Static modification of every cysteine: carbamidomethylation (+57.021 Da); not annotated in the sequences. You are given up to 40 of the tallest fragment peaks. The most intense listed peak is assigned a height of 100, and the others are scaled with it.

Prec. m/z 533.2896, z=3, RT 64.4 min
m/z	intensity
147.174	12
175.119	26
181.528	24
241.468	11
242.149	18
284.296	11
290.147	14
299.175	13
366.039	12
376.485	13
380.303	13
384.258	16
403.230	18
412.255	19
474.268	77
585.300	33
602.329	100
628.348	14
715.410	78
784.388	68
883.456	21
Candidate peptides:
  LQGLEQDVLQAIDR - confident, 99%
Modifications: none | Calculated monoisotopic mass: 1596.8471 Da | Cleavages seen: 10 of 13 | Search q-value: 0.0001 | From protein: NCK-interacting protein with SH3 domain (NCKIPSD, Q9NZQ3) | Protein positions: 56-69 | Order taken from the database: L1-Q2, E5-D7
Ions assigned: {"602.329": "y5", "715.410": "y6", "474.268": "y4", "784.388": "b7", "585.300": "y5-NH3", "175.119": "y1", "883.456": "b8", "412.255": "b4", "242.149": "b2", "403.230": "y3", "384.258": "a4", "290.147": "y2", "299.175": "b3"}

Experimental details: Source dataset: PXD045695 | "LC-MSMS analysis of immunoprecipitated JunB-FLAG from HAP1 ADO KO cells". The biological source of the sample is Homo sapiens. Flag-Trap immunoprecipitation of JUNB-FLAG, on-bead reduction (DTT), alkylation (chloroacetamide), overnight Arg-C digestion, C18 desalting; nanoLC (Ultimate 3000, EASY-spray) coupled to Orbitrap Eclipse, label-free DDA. The sample: strain: HAP1; material: cells; genotype: ADO knockout, transfected with JUNB-FLAG plasmid; health: chronic myelogenous leukemia derived cell line; treatment: non-targeting control siRNA; dose: 25 nM siRNA; medium: IMDM; extract: JUNB-FLAG immunoprecipitation (Flag-Trap), Arg-C digest. Instrument: Orbitrap Eclipse; fragmentation: HCD.